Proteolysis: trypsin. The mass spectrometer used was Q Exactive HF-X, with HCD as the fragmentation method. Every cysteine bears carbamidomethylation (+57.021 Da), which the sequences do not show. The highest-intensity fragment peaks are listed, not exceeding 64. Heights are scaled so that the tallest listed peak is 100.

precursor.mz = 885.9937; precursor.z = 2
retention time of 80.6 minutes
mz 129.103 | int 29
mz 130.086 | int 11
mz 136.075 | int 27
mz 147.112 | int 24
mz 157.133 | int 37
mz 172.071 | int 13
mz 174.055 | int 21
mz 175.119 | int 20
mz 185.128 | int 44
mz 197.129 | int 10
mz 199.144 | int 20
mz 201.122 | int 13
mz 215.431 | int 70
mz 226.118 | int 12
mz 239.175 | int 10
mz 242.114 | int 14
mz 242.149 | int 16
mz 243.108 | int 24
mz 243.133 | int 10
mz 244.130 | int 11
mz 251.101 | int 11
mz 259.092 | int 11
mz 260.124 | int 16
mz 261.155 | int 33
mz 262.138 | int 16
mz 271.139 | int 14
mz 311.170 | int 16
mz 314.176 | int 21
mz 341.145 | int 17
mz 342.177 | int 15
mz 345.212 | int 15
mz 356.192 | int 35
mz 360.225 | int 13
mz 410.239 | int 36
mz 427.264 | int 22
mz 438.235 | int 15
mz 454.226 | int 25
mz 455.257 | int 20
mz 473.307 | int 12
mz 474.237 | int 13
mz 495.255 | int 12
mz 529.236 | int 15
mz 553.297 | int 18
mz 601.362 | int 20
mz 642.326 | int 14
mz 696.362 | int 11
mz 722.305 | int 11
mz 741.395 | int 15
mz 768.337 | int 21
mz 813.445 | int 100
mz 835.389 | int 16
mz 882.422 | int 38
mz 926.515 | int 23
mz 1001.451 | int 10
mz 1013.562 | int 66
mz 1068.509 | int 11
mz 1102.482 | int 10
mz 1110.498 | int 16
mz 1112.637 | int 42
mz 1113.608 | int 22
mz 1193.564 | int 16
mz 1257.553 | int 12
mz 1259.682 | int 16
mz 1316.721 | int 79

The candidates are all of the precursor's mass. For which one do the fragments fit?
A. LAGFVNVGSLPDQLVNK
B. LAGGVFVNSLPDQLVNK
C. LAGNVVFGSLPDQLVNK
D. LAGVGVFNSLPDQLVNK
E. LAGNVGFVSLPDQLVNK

Answer: E, LAGNVGFVSLPDQLVNK. Ion types: b and y; matched: 10 for A, 10 for B, 13 for C, 10 for D and 15 for E.

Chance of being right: 0.99
Peak identities: 813.445 [y7] | 1316.721 [y12] | 1013.562 [y9] | 185.128 [b2] | 1112.637 [y10] | 157.133 [a2] | 356.192 [b4] | 261.155 [y2] | 129.103 [y1-H2O] | 454.226 [int. LPDQ] | 147.112 [y1] | 243.108 [int. AGN] | 926.515 [y8] | 427.264 [a5] | 455.257 [b5] | 601.362 [y5] | 553.297 [int. PDQLV] | 341.145 [int. PDQ] | 1259.682 [y11] | 242.149 [b3] | 741.395 [b8-NH3] | 342.177 [int. AGNV] | 438.235 [b5-NH3] | 271.139 [int. GNV] | 642.326 [b7-NH3] | 172.071 [int. GN] | 201.122 [int. SL] | 360.225 [y3] | 473.307 [y4] | 495.255 [b6-NH3] | 244.130 [y2-NH3] | 130.086 [y1-NH3]